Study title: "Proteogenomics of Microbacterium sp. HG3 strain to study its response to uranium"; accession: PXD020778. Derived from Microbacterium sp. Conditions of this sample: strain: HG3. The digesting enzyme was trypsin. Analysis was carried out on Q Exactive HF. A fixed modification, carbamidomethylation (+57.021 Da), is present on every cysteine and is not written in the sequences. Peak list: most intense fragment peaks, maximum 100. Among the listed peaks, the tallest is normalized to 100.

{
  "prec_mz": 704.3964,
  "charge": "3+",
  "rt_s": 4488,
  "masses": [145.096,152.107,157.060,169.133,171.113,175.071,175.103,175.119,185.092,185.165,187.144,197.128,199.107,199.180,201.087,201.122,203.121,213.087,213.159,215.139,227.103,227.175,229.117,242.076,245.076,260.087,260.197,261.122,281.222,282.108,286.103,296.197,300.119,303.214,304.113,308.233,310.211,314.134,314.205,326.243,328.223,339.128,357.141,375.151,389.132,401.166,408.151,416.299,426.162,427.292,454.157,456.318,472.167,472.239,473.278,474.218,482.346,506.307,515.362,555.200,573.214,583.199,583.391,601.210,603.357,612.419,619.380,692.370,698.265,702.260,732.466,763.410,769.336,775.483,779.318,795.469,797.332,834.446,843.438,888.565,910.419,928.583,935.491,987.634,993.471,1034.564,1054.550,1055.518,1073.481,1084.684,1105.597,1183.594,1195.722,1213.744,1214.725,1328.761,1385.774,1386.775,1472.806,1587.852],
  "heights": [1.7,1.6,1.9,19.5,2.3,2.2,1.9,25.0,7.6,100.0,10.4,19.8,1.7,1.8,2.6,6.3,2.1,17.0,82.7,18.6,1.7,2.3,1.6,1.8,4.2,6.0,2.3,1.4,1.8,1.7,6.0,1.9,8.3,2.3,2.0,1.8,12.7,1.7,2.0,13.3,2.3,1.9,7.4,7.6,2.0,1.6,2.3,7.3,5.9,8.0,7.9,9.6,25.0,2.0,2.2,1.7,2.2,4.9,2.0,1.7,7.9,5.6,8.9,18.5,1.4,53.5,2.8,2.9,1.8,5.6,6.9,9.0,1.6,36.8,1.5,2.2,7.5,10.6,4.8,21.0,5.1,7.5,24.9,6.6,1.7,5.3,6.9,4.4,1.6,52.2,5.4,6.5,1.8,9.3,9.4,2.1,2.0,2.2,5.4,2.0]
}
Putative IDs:
* VILTPDSGDEPVIYPVLKR - 0.99
PTMs: none | Molecular formula: C97H159N23O29 | Error: -0.0 ppm | Intensity explained: 73% | Bonds covered: 17 of 18 | Source protein: DNA-directed RNA polymerase subunit beta' (rpoC, A0AAJ5VCT3) | Measured neutral mass: 2110.167 Da | Order not fixed by the main ion series: V1-I2
Peak annotations: 175.119 y1 | 303.214 y2 | 416.299 y3 | 515.362 y4 | 612.419 y5 | 775.483 y6 | 888.565 y7 | 987.634 y8 | 1084.684 y9 | 1213.744 y10 | 1328.761 y11 | 1385.774 y12 | 1472.806 y13 | 1587.852 y14 | 213.159 b2 | 326.243 b3 | 427.292 b4 | 1195.722 y10-H2O | 834.446 y15-NH3²⁺ | 308.233 b3-H2O | 185.165 a2 | 169.133 int. PV-CO | 171.113 int. TP-CO | 185.092 int. PD-CO | 187.144 int. LT-CO | 197.128 int. PV | 199.107 int. TP | 199.180 int. IL-CO | 213.087 int. PD | 215.139 int. LT | 227.103 int. EP | 227.175 int. IL | 242.076 int. DSG-H2O | 245.076 int. DE | 260.087 int. DSG | 261.122 int. YP | 282.108 int. PDS-H2O | 300.119 int. PDS | 310.211 int. PVI | 314.134 int. TPD | 328.223 int. ILT | 357.141 int. PDSG | 389.132 int. SGDE | 401.166 int. TPDS | 472.167 int. PDSGD | 473.278 int. PVIY | 601.210 int. PDSGDE | 1386.775 y12+i